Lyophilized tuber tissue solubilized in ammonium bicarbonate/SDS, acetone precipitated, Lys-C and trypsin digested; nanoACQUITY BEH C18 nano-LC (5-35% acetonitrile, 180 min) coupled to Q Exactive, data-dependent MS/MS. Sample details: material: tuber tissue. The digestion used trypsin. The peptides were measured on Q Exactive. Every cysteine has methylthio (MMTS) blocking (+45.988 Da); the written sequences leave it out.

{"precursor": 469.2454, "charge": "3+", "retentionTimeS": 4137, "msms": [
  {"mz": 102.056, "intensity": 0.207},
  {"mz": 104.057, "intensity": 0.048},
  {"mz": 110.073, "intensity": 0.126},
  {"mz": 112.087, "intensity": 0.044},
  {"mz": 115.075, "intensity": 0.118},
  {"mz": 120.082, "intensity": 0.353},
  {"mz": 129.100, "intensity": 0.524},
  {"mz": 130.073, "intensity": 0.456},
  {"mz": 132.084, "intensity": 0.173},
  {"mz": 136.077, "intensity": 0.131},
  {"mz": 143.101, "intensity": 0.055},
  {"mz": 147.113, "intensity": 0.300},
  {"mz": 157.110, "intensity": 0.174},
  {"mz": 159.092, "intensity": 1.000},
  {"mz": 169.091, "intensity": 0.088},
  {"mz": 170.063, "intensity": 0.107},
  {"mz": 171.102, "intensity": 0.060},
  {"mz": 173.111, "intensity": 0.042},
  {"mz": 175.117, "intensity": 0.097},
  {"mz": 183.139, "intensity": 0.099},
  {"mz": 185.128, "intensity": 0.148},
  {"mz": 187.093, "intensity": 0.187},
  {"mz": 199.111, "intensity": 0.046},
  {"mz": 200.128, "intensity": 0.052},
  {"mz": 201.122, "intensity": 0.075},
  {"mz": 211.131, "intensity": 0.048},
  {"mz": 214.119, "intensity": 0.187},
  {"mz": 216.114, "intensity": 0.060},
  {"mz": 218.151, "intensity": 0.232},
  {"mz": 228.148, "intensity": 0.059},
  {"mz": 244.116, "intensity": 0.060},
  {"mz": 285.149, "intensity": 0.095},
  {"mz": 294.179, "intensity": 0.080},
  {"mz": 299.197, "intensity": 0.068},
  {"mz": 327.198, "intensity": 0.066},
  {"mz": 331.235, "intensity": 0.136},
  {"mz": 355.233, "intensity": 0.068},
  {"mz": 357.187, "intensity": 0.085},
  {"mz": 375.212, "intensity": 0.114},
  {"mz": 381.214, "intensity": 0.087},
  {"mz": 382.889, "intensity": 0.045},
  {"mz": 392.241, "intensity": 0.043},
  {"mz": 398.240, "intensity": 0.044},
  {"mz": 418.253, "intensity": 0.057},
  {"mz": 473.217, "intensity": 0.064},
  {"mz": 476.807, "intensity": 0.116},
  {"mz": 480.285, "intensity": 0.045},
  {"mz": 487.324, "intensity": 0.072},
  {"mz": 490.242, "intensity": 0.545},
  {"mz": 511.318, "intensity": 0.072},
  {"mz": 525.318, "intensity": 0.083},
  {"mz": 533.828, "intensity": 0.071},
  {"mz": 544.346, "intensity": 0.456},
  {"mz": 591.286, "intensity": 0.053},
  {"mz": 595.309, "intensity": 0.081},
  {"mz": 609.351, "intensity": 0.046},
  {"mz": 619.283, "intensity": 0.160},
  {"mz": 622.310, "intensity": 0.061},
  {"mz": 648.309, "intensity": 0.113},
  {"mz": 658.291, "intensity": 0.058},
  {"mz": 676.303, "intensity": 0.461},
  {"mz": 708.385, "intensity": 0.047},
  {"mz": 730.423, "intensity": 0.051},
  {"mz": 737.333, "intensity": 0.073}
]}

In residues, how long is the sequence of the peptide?
Number of residues: 13.

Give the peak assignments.
y1 +K: 147.113
y2 +A: 218.151
y3 +I: 331.235
y5 +GV: 487.324
y6 +G: 544.346
y7 +W: 730.423
b2 +RA: 228.148
b3 +F: 375.212
b4 +D: 490.242
b5 +E: 619.283
b6 +G: 676.303
y2-NH3: 201.122
b4-NH3: 473.217
b6-H2O: 658.291
a5: 591.286
a6: 648.309
int. IA: 185.128
int. GGV: 214.119
imm. E: 102.056
imm. R-NH3: 112.087
imm. F: 120.082
imm. W: 159.092

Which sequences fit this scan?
{"RAFDEGWGGVIAK": "almost certain, 99%"}

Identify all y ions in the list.
y1, y2, y3, y5, y6 and y7.

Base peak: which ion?
Assignment for m/z 159.092: imm. W, i.e. the immonium ion of tryptophan.

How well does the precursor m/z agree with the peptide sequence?
Referenced to the computed m/z of 469.2456, the error is -0.4 ppm.